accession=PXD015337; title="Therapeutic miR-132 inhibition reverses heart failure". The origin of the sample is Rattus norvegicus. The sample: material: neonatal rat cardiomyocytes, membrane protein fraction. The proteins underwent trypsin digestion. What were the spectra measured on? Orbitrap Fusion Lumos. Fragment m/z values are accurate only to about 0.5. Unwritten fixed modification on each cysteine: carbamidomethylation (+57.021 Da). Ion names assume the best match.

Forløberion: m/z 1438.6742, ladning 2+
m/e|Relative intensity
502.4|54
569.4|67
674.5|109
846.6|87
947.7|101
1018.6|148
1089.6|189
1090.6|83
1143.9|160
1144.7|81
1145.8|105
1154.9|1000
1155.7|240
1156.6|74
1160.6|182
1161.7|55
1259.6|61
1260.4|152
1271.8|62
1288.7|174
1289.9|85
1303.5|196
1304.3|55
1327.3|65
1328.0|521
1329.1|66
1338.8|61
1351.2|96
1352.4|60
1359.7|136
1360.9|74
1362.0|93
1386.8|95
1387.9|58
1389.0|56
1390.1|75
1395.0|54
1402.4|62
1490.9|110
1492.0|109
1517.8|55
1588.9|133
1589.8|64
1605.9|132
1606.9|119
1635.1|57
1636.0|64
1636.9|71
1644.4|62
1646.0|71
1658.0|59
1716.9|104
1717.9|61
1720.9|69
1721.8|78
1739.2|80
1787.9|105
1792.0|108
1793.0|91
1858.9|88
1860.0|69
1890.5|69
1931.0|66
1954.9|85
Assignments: 1154.9 [y25²⁺] | 1303.5 [y28²⁺] | 1089.6 [y11] | 1160.6 [y12] | 1288.7 [y14] | 1018.6 [y10] | 1359.7 [y15] | 1588.9 [b17] | 1605.9 [y17] | 1606.9 [y17 iso1] | 1490.9 [y16] | 674.5 [y6] | 1492.0 [y16 iso1] | 1792.0 [y19] | 1145.8 [y25-H2O²⁺] | 1787.9 [b20] | 1716.9 [b19] | 947.7 [y9] | 1386.8 [b15] | 1793.0 [y19 iso1] | 1858.9 [b21] | 846.6 [y8] | 1954.9 [y20] | 1289.9 [y14 iso1] | 1090.6 [y11 iso1] | 1721.8 [y18 iso1] | 1646.0 [b18] | 1860.0 [b21 iso1] | 1720.9 [y18] | 569.4 [b6] | 1589.8 [b17 iso1] | 1717.9 [b19 iso1] | 1387.9 [b15 iso1] | 1161.7 [y12 iso1] | 1517.8 [b16] | 502.4 [y4]
Proposed sequence: VGDSPIPGAGAYADDMAGAAAATGDGDTLLR
Assignment confidence: 99%
Modified residues: none; Chemical formula: C120H190N34O46S; Calculated mass: 2875.3294 Da; Mass error: +1.5 ppm; Intensity explained: 63%; From protein: N(4)-(Beta-N-acetylglucosaminyl)-L-asparaginase (Aga, P30919); Location: 234-264; Organism: Rattus norvegicus; Order taken from the database: V1-D3, S4-I6, P7-A11, G24-D25, G26-D27, T28-R31